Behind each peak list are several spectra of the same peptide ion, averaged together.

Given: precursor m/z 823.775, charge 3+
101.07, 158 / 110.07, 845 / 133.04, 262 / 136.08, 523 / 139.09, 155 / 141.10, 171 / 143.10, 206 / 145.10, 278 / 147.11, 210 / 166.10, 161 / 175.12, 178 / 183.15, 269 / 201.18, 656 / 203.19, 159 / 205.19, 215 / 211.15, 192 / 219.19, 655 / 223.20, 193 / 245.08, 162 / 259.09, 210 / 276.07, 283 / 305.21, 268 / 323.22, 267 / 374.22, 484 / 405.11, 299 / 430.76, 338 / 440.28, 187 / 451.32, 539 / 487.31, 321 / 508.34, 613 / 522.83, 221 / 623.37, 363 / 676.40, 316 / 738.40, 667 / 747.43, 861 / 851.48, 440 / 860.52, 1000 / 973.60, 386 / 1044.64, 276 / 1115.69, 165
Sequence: (itraq8)-SVANAIIAAC(cam)DEVLN(deam)N(deam)GK(itraq8)
Probability correct: 0.99
Chemical formula: C91[13C]14H177N27[15N]2O36S
Share of listed intensity explained: 46%
Backbone bonds with an ion: 11 of 17
Protein: Aspartate ammonia-lyase (aspA, P0AC38)
Location: 71-88
Residues whose order the peaks leave open: S1-N4, C10-V13
Peak assignments: 133.04 is imm. C(cam) | 305.21 is cleaved tag | 405.11 is internal C(cam)DE | 451.32 is y1 | 508.34 is y2 | 623.37 is y3 | 676.40 is b4 | 738.40 is y4 | 747.43 is b5 | 851.48 is y5 | 860.52 is b6 | 973.60 is b7 | 1044.64 is b8 | 1115.69 is b9

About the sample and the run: Taxonomy: Escherichia coli. These are HCD spectra.